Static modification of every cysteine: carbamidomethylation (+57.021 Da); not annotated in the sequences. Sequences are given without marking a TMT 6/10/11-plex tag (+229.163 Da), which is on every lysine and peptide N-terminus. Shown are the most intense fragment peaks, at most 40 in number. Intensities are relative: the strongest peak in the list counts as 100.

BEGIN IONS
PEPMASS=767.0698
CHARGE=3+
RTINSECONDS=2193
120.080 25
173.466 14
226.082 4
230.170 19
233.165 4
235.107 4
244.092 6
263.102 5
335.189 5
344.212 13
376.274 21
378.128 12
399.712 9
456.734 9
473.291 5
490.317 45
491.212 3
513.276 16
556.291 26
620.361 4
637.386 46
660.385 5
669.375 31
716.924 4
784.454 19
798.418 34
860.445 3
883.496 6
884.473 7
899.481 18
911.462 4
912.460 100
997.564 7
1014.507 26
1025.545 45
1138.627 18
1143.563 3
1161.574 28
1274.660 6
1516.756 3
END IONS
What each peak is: 120.080 -> immonium F, 226.082 -> int EN-H2O, 230.170 -> whole tag, 235.107 -> int FD-CO, 244.092 -> int EN, 263.102 -> int FD, 344.212 -> b1, 376.274 -> y1, 378.128 -> int FDD, 473.291 -> y2-NH3, 490.317 -> y2, 491.212 -> int LFDD, 556.291 -> b3, 620.361 -> y3-NH3, 637.386 -> y3, 669.375 -> b4, 784.454 -> y4, 798.418 -> b5, 899.481 -> y5, 912.460 -> b6, 1014.507 -> y6, 1025.545 -> b7, 1138.627 -> b8, 1143.563 -> y7-H2O, 1161.574 -> y7, 1274.660 -> y8
Possible identities:
  NPDLENLLFDDFFNK [high, 99%]
Mods: only the fixed ones
Monoisotopic mass: 2298.1938 Da
Error: -2.7 ppm
Intensity explained: 86%
Source protein: 6-phosphogluconate dehydrogenase, decarboxylating (CTHT_0060270, G0SEZ8)
Precursor neutral mass: 2298.188 Da

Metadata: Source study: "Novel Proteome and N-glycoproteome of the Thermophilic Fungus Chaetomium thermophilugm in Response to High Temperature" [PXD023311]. The analysed material came from Thermochaetoides thermophila. Experimental condition: strain: CGMCC 3.17990; material: mycelium; medium: CCM medium; time: 3 days growth; temperature: 30, 50 and 55 °C mixed in one TMT set; fraction: 18. Proteins were digested with trypsin. The peptide ions were fragmented by HCD; the mass spectrometer was Q Exactive Plus.